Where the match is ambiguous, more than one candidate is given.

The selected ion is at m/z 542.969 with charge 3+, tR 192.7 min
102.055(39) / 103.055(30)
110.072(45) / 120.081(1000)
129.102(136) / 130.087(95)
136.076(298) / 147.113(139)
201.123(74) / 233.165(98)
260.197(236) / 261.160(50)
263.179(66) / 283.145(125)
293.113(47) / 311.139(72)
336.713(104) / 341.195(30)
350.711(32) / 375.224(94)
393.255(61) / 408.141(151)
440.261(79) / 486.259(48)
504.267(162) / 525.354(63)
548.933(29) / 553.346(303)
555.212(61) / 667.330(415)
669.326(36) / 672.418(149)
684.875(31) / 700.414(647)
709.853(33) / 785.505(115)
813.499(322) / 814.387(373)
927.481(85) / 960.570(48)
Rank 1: SPRVLFLFYEDLK
Assignment confidence: 99%
Mods: none
Chemical formula: C79H119N17O20
Theoretical neutral mass: 1625.8817 Da
Matched intensity: 85%
Bond coverage: 10 of 12
Organism: Homo sapiens
Precursor neutral mass: 1625.885 Da
Order taken from the database: S1-R3
Matched peaks: 147.113 y1 | 260.197 y2 | 375.224 y3 | 504.267 y4 | 667.330 y5 | 927.481 y7 | 341.195 b3 | 440.261 b4 | 553.346 b5 | 700.414 b6 | 350.711 b6 2+ | 813.499 b7 | 960.570 b8 | 129.102 y1-H2O | 130.087 y1-NH3 | 486.259 y4-H2O | 525.354 a5 | 672.418 a6 | 785.505 a7 | 233.165 internal LF-CO | 261.160 internal LF | 283.145 internal FY-CO | 293.113 internal YE | 311.139 internal FY | 408.141 internal YED | 555.212 internal FYED | 102.055 E immonium | 120.081 F immonium | 136.076 Y immonium

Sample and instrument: The biological material was derived from Homo sapiens. Sample details: method: Q Exactive, LC-MS/MS. The peptides result from digestion with trypsin. Frag. method: HCD.